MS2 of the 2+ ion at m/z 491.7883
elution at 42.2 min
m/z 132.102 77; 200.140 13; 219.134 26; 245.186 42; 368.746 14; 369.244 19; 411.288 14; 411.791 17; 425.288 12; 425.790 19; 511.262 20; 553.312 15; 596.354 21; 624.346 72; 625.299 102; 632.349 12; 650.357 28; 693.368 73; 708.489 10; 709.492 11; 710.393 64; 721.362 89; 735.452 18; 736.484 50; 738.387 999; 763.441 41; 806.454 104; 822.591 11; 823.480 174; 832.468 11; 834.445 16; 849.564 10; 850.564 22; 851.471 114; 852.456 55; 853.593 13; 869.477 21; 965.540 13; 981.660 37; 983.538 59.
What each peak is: {"132.10": "y1", "245.19": "y2", "511.26": "int. PRDAA", "553.31": "b5", "596.35": "a6", "624.35": "b6", "710.39": "a7", "721.36": "b7-NH3", "738.39": "b7", "823.48": "a8", "834.45": "b8-NH3", "851.47": "b8", "852.46": "y8-NH3", "869.48": "y8"}
Leading candidate: LPRDAANIL
Est. probability: 99%
Modified residues: none
Error: +1.3 ppm
Explained intensity: 70%
Protein: Required for meiotic nuclear division protein 1 homolog (RMND1, Q9NWS8)
Position in protein: 202-210

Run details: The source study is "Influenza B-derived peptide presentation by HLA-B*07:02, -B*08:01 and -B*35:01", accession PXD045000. The sample analysed here came from Homo sapiens. Recorded for this sample: strain: C1R.B*07:02; material: B-lymphoblastoid cells; genotype: transfected with HLA-B*07:02; treatment: uninfected; extract: HLA class I peptides immunopurified with W6/32 antibody; fraction: pool 8. A protease was not used on the sample before the peptides were measured. Instrument | Q Exactive.